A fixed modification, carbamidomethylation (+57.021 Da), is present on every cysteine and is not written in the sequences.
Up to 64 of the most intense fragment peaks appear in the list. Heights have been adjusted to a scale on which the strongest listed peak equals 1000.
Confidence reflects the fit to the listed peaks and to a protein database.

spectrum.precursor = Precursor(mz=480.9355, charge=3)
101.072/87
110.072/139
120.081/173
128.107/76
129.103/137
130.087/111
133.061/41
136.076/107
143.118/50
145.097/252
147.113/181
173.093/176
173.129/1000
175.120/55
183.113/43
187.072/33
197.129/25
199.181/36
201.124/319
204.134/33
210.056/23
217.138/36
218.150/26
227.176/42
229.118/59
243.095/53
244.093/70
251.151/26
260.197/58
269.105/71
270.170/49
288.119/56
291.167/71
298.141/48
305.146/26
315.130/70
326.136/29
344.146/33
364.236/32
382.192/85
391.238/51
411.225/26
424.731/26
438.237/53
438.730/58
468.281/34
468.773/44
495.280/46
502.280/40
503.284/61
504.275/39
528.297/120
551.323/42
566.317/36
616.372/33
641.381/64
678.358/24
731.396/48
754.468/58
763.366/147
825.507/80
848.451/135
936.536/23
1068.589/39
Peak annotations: 147.113 -> y1, 260.197 -> y2, 391.238 -> y3, 528.297 -> y4, 641.381 -> y5, 754.468 -> y6, 825.507 -> y7, 1068.589 -> y9, 201.124 -> b2, 129.103 -> y1-H2O, 130.087 -> y1-NH3, 936.536 -> y8-NH3, 468.773 -> y8-NH3++, 183.113 -> b2-H2O, 173.129 -> a2, 145.097 -> int. TA-CO, 173.093 -> int. TA, 187.072 -> int. AD, 199.181 -> int. LI-CO, 227.176 -> int. LI, 244.093 -> int. DQ, 251.151 -> int. IH, 269.105 -> int. HM, 288.119 -> int. TAD, 315.130 -> int. ADQ, 364.236 -> int. LIH, 382.192 -> int. IHM, 495.280 -> int. LIHM, 101.072 -> immonium Q, 110.072 -> immonium H
Interpretation: SITADQALIHMIK 0.99
Molecular formula: C63H109N17O19S
Monoisotopic mass: 1439.7806 Da
Precursor mass error: +2.8 ppm
Share of listed intensity explained: 66%
Bond coverage: 9 of 12
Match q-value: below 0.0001
Source protein: Amino acid transporter transmembrane domain-containing protein (slc-36.2, G4SQY7)
Measured neutral mass: 1439.785 Da

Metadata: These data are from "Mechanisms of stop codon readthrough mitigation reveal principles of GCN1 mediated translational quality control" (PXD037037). Species listed for the study: Caenorhabditis elegans and Homo sapiens. The digestion used trypsin. Which instrument and fragmentation? Q Exactive HF and HCD.